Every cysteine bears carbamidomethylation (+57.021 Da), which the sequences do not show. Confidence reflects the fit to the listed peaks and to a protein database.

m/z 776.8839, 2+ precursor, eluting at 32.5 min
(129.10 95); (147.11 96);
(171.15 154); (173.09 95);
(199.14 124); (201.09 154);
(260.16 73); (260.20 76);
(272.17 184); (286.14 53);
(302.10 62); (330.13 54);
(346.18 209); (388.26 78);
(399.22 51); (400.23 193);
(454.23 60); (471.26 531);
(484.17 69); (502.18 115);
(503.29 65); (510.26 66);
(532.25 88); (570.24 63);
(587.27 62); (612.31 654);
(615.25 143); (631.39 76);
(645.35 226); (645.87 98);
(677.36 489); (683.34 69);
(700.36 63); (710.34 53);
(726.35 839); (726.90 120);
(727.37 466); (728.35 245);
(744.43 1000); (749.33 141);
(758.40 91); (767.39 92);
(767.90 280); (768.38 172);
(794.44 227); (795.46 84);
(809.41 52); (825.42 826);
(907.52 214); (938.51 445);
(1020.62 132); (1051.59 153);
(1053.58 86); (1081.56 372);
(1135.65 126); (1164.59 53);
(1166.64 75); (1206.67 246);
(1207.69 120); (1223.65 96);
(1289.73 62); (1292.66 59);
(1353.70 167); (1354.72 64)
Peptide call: AEEGDLLVNPDQPR
Posterior probability: 0.99
Other contenders: none found
Modifications: none | Molecular formula: C65H105N19O25 | Calculated monoisotopic mass: 1551.7529 Da | Observed mass: 1551.753 Da
Annotated peaks: 173.09: a2, 201.09: b2, 272.17: y2, 286.14: int. GDL, 302.10: int. EGD, 330.13: b3, 399.22: int. GDLL, 400.23: y3, 484.17: b5-H2O, 502.18: b5, 587.27: a6, 612.31: y5, 615.25: b6, 700.36: a7, 710.34: b7-H2O, 726.35: y6, 728.35: b7, 768.38: precursor-NH3²⁺, 809.41: b8-H2O, 825.42: y7, 938.51: y8, 1051.59: y9, 1223.65: y11

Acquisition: Fragment ions were generated by HCD. The sample consists of synthetic peptides.